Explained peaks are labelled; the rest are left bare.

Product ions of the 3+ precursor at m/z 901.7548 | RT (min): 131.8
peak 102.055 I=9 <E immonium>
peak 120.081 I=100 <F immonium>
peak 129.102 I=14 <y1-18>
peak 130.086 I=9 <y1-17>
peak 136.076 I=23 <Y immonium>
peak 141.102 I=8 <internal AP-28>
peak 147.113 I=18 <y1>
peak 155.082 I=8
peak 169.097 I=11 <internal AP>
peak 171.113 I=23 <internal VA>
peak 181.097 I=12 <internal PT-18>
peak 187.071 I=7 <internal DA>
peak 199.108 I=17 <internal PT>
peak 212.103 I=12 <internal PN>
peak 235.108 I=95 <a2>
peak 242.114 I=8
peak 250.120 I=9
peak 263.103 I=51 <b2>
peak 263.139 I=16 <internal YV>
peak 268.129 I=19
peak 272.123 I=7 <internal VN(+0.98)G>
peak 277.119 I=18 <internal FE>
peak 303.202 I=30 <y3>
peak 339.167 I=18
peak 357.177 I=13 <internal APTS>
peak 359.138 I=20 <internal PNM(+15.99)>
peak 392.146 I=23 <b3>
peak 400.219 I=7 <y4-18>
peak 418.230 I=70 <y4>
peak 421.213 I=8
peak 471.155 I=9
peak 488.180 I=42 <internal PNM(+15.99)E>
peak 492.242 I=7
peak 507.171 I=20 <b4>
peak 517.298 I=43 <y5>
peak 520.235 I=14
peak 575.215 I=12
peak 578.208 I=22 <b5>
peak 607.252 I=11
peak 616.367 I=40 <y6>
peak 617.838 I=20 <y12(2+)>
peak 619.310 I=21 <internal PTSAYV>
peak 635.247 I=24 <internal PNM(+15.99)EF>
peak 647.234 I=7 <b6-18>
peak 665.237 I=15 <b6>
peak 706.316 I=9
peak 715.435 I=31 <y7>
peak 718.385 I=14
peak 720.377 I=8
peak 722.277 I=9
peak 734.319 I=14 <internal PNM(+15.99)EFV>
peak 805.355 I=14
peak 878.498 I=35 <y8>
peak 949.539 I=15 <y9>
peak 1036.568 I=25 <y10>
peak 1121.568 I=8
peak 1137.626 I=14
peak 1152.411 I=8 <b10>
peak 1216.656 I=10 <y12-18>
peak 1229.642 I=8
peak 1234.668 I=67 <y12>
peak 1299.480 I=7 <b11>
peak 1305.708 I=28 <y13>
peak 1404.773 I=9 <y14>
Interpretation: DFEDASPNM(+15.99)EFVAPTSAYVVVN(+0.98)GVK 0.95
Intensity explained: 84%
Bonds covered: 18 of 24
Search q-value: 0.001

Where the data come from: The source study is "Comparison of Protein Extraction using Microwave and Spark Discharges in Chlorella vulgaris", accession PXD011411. The sample material stems from Chlorella vulgaris. Proteins were digested with trypsin. Spectra were acquired by HCD fragmentation; the instrument was Q Exactive.